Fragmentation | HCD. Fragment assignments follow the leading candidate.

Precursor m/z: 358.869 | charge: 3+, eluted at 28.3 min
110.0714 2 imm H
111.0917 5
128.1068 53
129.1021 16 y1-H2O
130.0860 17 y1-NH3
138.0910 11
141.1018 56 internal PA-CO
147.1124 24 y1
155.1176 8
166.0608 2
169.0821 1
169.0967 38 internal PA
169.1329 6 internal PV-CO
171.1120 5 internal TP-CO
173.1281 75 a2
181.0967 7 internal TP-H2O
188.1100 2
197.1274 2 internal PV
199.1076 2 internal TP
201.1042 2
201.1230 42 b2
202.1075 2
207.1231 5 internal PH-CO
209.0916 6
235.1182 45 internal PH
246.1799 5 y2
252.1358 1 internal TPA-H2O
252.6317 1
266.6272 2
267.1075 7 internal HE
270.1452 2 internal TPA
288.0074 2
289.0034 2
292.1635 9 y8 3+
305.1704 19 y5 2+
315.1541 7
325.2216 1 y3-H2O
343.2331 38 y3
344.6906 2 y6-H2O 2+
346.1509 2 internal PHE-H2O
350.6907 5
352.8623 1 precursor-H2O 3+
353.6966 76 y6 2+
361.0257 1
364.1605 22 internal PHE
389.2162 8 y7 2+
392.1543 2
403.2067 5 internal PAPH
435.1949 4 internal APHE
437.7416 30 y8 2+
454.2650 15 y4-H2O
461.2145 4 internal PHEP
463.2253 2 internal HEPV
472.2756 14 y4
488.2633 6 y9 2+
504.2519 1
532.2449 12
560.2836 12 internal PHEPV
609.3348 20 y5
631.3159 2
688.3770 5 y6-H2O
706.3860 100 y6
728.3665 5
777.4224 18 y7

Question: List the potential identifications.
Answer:
- VTPAPHEPVK (99%)